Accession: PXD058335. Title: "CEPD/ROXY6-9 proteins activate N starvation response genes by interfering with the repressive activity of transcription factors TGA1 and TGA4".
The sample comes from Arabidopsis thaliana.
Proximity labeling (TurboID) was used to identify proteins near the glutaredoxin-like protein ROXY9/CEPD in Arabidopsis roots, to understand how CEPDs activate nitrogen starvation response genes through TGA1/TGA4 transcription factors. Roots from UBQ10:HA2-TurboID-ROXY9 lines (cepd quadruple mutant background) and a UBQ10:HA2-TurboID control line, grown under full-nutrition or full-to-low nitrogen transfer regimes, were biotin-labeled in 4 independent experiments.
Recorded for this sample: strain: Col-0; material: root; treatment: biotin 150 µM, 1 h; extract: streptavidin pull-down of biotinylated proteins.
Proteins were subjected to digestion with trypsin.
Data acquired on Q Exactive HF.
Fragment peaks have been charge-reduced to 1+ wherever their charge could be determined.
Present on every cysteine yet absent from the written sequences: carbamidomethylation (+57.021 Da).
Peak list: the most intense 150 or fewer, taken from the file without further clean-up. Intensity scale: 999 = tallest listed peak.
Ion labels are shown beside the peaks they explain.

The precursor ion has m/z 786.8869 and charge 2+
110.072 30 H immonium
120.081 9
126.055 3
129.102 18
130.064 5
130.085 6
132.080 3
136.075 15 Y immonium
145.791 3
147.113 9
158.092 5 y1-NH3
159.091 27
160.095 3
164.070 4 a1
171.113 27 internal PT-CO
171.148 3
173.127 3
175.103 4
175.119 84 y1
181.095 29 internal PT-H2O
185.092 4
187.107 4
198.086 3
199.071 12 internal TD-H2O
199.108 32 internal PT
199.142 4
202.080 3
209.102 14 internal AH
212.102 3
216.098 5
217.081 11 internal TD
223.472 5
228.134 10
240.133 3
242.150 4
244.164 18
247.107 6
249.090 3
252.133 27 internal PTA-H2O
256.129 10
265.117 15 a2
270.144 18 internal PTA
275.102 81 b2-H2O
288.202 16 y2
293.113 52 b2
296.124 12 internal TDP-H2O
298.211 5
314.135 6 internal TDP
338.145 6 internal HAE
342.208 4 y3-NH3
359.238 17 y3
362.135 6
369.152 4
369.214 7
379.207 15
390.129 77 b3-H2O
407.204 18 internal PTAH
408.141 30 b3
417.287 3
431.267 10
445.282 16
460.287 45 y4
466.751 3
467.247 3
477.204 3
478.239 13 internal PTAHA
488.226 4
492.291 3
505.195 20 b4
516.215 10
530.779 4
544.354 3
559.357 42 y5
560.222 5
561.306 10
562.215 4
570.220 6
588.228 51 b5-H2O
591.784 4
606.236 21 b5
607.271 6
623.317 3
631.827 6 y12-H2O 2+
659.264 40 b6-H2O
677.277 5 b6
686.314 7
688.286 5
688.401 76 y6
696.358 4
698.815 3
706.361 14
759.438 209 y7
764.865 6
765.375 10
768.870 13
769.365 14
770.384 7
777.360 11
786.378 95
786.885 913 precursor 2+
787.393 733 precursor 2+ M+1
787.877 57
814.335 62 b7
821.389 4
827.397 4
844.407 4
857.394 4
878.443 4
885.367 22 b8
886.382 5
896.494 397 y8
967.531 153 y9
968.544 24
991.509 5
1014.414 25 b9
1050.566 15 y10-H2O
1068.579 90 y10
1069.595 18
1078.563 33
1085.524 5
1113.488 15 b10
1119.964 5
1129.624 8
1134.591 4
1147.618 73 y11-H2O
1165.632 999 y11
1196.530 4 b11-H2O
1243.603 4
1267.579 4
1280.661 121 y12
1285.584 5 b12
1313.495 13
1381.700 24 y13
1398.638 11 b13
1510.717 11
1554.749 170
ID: [Formyl]-YTDPTAHAEVTAIR (prob. 85%)
PTMs: formylation on the N-terminus | Theoretical neutral mass: 1571.7580 Da | Mass error: +0.8 ppm | Bonds covered: 13 of 13 | From protein: Guanosine deaminase (GSDA, Q94BU8) | Residues: 74-87 | Organism: Arabidopsis thaliana | Precursor neutral mass: 1571.759 Da